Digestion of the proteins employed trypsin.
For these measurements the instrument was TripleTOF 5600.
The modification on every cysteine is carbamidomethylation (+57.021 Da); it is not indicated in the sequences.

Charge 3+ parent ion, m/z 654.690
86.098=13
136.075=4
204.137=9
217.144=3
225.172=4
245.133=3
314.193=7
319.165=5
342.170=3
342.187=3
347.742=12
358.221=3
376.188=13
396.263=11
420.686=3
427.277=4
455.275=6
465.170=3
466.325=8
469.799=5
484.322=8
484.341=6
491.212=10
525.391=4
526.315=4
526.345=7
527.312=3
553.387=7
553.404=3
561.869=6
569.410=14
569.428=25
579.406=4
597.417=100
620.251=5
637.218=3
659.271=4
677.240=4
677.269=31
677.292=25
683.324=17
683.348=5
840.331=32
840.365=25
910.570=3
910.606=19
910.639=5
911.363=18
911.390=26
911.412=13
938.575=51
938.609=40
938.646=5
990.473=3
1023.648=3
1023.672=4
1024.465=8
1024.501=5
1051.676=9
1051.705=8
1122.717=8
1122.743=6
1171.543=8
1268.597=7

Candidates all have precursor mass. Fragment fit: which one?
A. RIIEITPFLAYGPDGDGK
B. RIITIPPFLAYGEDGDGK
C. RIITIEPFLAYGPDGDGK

Which one? B, RIITIPPFLAYGEDGDGK. How many b and y ions match? 4 for A, 20 for B and 7 for C.

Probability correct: 99%
Fragment matches:
L/I immonium	86.098
Y immonium	136.075
y2	204.137
int. PF	245.133
y3	319.165
int. PPF	342.187
b6^2	347.742
y4	376.188
b7^2	396.263
b4-H2O	466.325
b8^2	469.799
b4	484.322
y5	491.212
b9^2	526.345
b10^2	561.869
b5-H2O	579.406
b5	597.417
y6	620.251
y7-H2O	659.271
y7	677.269
y13^2	683.324
y8	840.331
y9	911.363
b8	938.575
y10	1024.465
b9	1051.676
b10	1122.717
y11	1171.543
y12	1268.597